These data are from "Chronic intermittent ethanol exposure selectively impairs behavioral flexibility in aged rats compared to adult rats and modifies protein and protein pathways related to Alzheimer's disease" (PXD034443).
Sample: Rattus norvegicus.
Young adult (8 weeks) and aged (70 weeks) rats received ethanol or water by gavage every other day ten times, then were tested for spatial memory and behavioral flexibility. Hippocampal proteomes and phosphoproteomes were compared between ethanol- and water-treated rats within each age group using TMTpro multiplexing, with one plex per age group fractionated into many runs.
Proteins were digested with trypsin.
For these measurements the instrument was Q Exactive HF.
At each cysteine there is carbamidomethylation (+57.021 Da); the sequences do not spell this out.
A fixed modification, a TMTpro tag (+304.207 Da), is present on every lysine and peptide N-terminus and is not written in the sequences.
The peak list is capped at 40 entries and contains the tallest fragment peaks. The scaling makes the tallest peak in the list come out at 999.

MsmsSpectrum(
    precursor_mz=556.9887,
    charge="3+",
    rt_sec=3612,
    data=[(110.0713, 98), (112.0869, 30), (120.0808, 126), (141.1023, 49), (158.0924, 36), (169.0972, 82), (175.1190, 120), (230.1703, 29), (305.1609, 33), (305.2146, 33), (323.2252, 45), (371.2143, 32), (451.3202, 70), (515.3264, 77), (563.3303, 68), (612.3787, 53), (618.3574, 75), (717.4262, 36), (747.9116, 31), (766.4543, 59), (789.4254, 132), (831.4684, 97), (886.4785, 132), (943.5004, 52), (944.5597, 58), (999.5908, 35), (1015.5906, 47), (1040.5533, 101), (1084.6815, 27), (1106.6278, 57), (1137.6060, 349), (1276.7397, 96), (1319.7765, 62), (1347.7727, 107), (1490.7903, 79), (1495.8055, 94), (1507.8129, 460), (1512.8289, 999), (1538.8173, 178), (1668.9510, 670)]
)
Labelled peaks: y1 (175.1190) | y5 (563.3303) | y7 (789.4254) | y8 (886.4785) | y9 (943.5004) | y10 (1040.5533) | y11 (1137.6060) | b8 (1106.6278) | b10 (1276.7397) | b11 (1347.7727) | y1-NH3 (158.0924) | y2-NH3 (305.1609) | b2-NH3 (515.3264) | b3-NH3 (612.3787) | b5-NH3 (766.4543) | a11 (1319.7765) | parent (1668.9510) | Imm-R-NH3 (112.0869) | Imm-F (120.0808) | intact tag (305.2146)
Match: ARPPGPPELGAFR (very strong)
PTMs: only the fixed ones
Molecular formula: C70[13C]7H122N20[15N]2O19
Share of listed intensity explained: 48%
Measured neutral mass: 1667.944 Da
Order not shown by the fragments: A1-R2, P7-E8, L9-G10